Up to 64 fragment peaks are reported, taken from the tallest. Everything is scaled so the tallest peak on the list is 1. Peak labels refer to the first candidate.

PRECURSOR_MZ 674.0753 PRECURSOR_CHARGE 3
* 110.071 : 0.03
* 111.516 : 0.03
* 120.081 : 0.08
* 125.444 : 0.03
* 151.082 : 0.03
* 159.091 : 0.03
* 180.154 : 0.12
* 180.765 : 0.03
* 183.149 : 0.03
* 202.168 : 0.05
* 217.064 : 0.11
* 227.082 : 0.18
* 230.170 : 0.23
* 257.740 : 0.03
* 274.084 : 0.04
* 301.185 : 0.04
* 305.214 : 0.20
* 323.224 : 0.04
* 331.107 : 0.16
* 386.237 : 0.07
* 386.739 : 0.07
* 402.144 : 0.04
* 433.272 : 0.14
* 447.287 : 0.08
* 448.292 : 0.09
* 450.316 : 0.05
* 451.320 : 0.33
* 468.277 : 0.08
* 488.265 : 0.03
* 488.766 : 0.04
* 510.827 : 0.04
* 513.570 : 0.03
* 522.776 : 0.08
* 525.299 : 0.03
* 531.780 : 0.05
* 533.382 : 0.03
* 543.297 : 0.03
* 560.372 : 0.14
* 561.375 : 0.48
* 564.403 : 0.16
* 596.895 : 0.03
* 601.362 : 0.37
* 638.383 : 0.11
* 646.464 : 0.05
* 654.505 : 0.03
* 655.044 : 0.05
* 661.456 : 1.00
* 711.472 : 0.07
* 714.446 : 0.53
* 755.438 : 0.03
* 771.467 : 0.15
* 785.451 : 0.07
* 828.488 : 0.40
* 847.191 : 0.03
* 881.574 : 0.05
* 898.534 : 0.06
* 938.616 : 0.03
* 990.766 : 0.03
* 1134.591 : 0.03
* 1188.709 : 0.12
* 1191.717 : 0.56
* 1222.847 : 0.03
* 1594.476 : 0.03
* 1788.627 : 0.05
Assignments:
  451.320 y1 +K[+304.2071]
  564.403 y2 +I
  661.456 y3 +P
  433.272 b2 +[+304.2071]-GA
  601.362 b4 +PA
  714.446 b5 +I
  771.467 b6 +G
  828.488 b7 +G
  305.214 cleaved tag
Peptide matches:
#1 [+304.2071]-GAPAIGGM[+15.9949]SALIPIK[+304.2071] [near certain, 99%]
Elemental formula: C79[13C]14H160N18[15N]4O24S; Monoisotopic mass: 2019.2048 Da; Precursor error: -0.3 ppm; Explained intensity: 44%; Order taken from the database: G1-A2, P3-A4, M8-I12

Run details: The proteins underwent trypsin digestion. Spectra from Orbitrap Exploris 480. Fragment m/z values are singly charged equivalents where a charge could be assigned, and as recorded otherwise.